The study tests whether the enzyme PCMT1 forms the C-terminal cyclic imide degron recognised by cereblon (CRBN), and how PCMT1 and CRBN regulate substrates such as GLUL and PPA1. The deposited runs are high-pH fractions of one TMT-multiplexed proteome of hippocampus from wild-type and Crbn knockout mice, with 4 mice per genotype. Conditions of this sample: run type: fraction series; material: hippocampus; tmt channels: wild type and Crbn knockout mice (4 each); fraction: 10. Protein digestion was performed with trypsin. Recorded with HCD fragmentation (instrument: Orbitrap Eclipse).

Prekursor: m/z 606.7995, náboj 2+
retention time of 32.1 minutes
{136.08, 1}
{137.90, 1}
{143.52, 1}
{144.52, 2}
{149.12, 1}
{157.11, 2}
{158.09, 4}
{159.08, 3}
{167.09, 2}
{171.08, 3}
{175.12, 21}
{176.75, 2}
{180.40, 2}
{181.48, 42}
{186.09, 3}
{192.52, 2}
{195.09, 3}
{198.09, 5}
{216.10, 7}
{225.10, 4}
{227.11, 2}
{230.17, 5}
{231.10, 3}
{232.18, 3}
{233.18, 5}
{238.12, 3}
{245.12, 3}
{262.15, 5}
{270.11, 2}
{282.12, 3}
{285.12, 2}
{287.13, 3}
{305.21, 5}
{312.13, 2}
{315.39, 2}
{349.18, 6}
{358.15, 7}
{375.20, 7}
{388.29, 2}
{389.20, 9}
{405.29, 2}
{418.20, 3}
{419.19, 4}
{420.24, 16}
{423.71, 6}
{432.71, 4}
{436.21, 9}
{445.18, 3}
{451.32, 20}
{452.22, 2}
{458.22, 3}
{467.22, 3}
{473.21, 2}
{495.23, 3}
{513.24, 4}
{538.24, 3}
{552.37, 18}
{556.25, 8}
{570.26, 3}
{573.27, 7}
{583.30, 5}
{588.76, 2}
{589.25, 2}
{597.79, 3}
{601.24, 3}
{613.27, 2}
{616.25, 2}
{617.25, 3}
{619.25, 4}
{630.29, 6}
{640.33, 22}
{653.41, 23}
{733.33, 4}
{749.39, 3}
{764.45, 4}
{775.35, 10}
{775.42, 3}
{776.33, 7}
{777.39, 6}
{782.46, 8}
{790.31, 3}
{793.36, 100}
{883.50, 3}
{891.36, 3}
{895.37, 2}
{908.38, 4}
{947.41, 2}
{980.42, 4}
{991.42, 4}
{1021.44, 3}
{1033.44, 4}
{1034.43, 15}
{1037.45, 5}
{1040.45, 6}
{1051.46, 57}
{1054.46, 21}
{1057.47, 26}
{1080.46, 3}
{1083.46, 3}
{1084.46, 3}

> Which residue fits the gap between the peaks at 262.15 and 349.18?
A difference of 87.03 is observed; it matches serine (S), residue mass 87.03.

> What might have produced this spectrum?
  [TMTpro]-DYGHSSSR (firm, 99%)

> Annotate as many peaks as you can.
{"Imm-Y": 136.08, "y1-H2O+": 157.11, "y1-NH3+": 158.09, "y1+": 175.12, "y2-NH3+": 245.12, "y2+": 262.15, "internal GHS": 282.12, "whole tag": 305.21, "internal HSS": 312.13, "y3+": 349.18, "internal YGH": 358.15, "b4++": 389.20, "y4-H2O+": 418.20, "y4-NH3+": 419.19, "b1+": 420.24, "b5-H2O++": 423.71, "b5++": 432.71, "y4+": 436.21, "internal YGHS": 445.18, "b6-H2O++": 467.22, "y5-NH3+": 556.25, "y5+": 573.27, "b2+": 583.30, "precursor-H2O++": 597.79, "y6-NH3+": 613.27, "y6+": 630.29, "b3+": 640.33, "a4+": 749.39, "y7-H2O+": 775.35, "y7-NH3+": 776.33, "b4+": 777.39, "y7+": 793.36}